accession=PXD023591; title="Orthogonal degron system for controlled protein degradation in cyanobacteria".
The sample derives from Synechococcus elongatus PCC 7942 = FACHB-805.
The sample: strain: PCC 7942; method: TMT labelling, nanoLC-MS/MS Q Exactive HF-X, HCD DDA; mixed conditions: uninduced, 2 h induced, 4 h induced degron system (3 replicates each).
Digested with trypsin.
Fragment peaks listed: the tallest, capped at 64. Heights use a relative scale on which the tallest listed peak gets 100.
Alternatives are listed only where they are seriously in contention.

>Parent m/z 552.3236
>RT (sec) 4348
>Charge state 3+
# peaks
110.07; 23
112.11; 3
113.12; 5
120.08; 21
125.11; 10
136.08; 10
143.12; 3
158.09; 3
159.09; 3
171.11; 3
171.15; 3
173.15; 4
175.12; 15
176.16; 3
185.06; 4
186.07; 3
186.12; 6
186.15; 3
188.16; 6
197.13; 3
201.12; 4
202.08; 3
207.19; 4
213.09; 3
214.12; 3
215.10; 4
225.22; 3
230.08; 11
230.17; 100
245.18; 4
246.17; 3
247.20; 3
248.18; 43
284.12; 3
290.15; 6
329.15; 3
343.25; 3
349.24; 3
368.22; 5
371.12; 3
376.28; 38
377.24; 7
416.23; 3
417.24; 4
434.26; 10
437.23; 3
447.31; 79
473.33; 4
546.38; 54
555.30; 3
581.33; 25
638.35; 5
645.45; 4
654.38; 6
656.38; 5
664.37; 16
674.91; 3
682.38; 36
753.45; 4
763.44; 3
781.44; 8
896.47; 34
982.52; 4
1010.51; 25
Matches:
  (+229.16)-FGFTVDNVVAK(+229.16) (confidence 0.99)
Formula: C72[13C]8H125N15[15N]2O20
Precursor error: -0.4 ppm
Intensity explained: 71%
Backbone bonds with an ion: 10 of 10
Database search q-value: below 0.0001
From protein: Transketolase (Synpcc7942_0538, Q31QU9)
Position in protein: 652-662
Protein's organism: Synechococcus elongatus
Precursor neutral mass: 1653.949 Da
Fragment matches:
mz,ion
376.28,y1
447.31,y2
546.38,y3
645.45,y4
377.24,b1
434.26,b2
581.33,b3
682.38,b4
781.44,b5
896.47,b6
1010.51,b7
664.37,b4-H2O
763.44,b5-H2O
349.24,a1
654.38,a4
753.45,a5
982.52,a7
143.12,int VA-CO
171.11,int VA
186.12,int NV-CO
201.12,int TV
202.08,int DN-CO
214.12,int NV
215.10,int VD
230.08,int DN
329.15,int VDN
120.08,immonium F
230.17,cleaved tag